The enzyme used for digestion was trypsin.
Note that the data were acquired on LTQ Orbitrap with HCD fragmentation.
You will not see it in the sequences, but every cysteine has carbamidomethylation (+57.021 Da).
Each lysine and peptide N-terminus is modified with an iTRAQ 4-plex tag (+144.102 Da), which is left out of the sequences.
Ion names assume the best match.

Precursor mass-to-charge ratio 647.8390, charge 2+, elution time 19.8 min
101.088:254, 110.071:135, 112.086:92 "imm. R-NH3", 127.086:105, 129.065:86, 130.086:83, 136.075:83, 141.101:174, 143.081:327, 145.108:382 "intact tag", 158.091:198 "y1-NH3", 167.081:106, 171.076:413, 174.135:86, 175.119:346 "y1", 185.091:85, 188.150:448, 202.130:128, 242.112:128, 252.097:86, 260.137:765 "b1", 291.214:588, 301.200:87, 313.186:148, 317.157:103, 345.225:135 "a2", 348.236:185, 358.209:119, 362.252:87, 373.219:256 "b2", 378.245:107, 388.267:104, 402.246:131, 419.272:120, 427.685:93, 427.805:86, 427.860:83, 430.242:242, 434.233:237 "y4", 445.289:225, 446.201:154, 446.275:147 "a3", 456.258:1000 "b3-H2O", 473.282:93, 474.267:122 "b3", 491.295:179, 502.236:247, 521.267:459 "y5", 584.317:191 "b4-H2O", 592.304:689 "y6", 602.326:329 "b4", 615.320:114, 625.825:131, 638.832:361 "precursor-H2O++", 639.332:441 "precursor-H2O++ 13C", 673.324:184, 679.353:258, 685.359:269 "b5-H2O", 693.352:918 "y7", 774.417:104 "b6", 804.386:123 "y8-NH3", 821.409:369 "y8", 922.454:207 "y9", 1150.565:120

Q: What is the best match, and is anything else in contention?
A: DLTQTASSTAR
Match confidence: very high

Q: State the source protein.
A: Myoferlin (MYOF, Q9NZM1), residues 1030 to 1040.